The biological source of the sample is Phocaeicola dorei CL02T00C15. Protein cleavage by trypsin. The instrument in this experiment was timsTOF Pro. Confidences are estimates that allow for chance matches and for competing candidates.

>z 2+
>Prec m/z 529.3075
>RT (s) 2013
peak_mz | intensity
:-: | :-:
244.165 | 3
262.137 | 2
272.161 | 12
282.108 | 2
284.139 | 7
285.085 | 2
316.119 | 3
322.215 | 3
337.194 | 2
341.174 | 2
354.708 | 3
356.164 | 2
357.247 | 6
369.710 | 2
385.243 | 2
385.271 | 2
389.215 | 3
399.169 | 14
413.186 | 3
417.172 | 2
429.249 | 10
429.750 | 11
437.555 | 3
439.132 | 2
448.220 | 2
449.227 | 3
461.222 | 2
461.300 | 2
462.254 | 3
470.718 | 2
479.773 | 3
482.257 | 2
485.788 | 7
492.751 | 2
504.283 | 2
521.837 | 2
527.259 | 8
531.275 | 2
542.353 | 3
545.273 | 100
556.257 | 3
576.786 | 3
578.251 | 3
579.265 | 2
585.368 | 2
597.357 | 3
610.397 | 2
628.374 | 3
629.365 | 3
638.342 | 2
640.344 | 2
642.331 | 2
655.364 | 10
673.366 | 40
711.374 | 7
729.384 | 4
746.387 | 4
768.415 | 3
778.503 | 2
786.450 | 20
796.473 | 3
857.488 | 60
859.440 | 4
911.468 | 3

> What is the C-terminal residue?
K, lysine.

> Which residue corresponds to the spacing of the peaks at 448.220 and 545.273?
A residue mass of 97.053, that of proline (P), matches the observed gap of 97.053.

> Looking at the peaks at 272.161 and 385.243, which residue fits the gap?
The separation is 113.082, consistent with leucine or isoleucine (L/I) at residue mass 113.084.

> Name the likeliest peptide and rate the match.
SIAIKPWDK
Reliability: 99%

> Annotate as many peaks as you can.
ion	m/z
y4	545.273
y7	857.488
y5	673.366
y6	786.450
int PWD	399.169
b3	272.161
y7²⁺ isotope	429.750
y7²⁺	429.249
y5-H2O	655.364
y4-H2O	527.259
int PW	284.139
y8²⁺	485.788
a4	357.247
a3	244.165
b7	796.473
y2	262.137
y3	448.220
b4	385.243
b6	610.397

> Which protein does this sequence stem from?
Ribosome-recycling factor (frr, A0A076J0B7), residues 66 to 74.

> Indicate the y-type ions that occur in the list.
y2, y3, y4, y5, y6, y7 and y8.